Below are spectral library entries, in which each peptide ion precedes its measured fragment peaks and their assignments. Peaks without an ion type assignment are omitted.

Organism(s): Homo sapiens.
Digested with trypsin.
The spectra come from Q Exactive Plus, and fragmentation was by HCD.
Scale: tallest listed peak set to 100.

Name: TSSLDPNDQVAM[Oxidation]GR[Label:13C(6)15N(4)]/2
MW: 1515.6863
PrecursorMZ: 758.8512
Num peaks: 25
161.093 14 a2
171.077 14 b2-H2O
173.129 16 internal SL-CO
189.087 18 b2
201.124 11 internal SL
242.149 9 y2
258.109 40 b3-H2O
276.119 14 b3
316.151 24 internal SLD
327.129 7 internal DPN
371.197 9 b4-H2O
389.187 7 y3
403.185 7 internal SSLD
460.222 18 y4
486.218 7 b5-H2O
504.232 12 b5
507.239 44 y9^2+
559.291 11 y5
623.353 7 y6-CH4SO
687.350 14 y6
802.379 9 y7
916.415 13 y8
949.474 78 y9-CH4SO
1013.473 100 y9
1064.498 20 y10-CH4SO
Est. probability: 0.99

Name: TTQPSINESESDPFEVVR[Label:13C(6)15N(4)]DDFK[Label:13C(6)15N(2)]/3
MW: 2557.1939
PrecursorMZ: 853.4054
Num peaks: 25
185.092 88 b2-H2O
203.103 23 b2
244.093 13 internal NE
302.196 58 y2
313.151 34 b3-H2O
412.221 15 internal PSIN
417.223 10 y3
541.263 15 internal PSINE
635.335 33 y10^2+
698.362 13 y5
797.431 13 y6
844.399 20 y14^2+
896.497 17 y7
908.923 10 y15^2+
965.946 30 y16^2+
1022.484 10 y17^2+
1025.539 13 y8
1066.005 15 y18^2+
1105.534 12 y19-H2O^2+
1114.535 90 y19^2+
1170.045 14 y20-NH3^2+
1269.661 100 y10
1384.696 10 y11
1471.725 15 y12
1687.806 19 y14
Est. probability: 0.99

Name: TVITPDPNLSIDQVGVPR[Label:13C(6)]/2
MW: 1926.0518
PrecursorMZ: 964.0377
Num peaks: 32
173.129 39 a2
187.144 9 internal IT-CO
201.124 62 b2
212.103 8 internal PN
213.087 11 internal PD
215.139 28 internal IT
278.192 23 y2
314.136 9 internal TPD
314.207 28 b3
325.188 6 internal PNL
397.246 6 b4-H2O
415.257 20 b4
434.281 13 y4
533.349 5 y5
537.266 5 internal PDPNL
609.331 6 b6-H2O
627.340 4 b6
650.871 31 y12^2+
661.411 18 y6
756.910 23 y14^2+
776.437 13 y7
807.435 22 y15^2+
889.517 10 y8
976.552 32 y9
1020.541 9 b10-H2O
1089.640 10 y10
1203.682 6 y11
1300.732 100 y12
1415.759 11 y13
1512.815 92 y14
1613.870 16 y15
1726.954 5 y16
Est. probability: 0.99

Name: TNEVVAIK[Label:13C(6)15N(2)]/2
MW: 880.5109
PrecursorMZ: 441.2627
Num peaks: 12
102.055 40 immonium E
137.117 37 y1-H2O
155.127 91 y1
199.072 26 b2-NH3
216.098 76 b2
268.211 51 y2
328.115 31 b3-NH3
339.248 79 y3
345.140 27 b3
438.317 100 y4
537.386 46 y5
666.430 75 y6
Est. probability: 0.99